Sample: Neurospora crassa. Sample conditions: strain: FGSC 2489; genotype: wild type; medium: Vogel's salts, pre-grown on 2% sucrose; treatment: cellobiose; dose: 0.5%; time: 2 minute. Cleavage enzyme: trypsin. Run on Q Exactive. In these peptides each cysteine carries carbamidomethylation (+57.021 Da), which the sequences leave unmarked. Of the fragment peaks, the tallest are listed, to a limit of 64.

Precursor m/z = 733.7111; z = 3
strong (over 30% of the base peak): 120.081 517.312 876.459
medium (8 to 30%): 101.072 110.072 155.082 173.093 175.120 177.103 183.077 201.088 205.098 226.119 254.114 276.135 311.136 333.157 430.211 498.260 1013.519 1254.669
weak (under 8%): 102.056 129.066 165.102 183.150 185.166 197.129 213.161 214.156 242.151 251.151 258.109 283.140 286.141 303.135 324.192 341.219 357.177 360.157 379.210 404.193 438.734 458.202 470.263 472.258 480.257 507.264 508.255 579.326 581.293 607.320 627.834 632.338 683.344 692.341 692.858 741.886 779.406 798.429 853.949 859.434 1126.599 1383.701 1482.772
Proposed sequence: EAAGFQLVEGALHPFDGTLAR, probability 99%
Modified residues: none
Formula: C99H151N27O30
Monoisotopic mass: 2198.1120 Da
Mass error: -0.2 ppm
Backbone bonds with an ion: 12 of 20
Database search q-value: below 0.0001
From protein: Peptidyl-tRNA hydrolase (NCU06790, Q1K8Y4)
Order not shown by the fragments: E1-A2, A3-Q6, G10-A11, G17-A20
Identified fragments:
y1	175.12
y5	517.31
y6	632.34
y7	779.41
y8	876.46
y8^2	438.73
y9	1013.52
y9^2	507.26
y10	1126.60
y12	1254.67
y12^2	627.83
y13	1383.70
y14	1482.77
y14^2	741.89
y15^2	798.43
b2	201.09
y8-NH3	859.43
y9-H2O^2	498.26
y13-H2O^2	683.34
y16-NH3^2	853.95
b2-H2O	183.08
b3-H2O	254.11
b4-H2O	311.14
b5-H2O	458.20
a1	102.06
a2	173.09
int AG	129.07
int GF-CO	177.10
int LV-CO	185.17
int GF	205.10
int LV	213.16
int QL-CO	214.16
int QL	242.15
int LH	251.15
int EGA	258.11
int FQ	276.14
int VEG	286.14
int GFQ	333.16
int QLV	341.22
int VEGA	357.18
int PFD	360.16
int GALH	379.21
int AGFQ	404.19
int QLVE	470.26
imm Q	101.07
imm H	110.07
imm F	120.08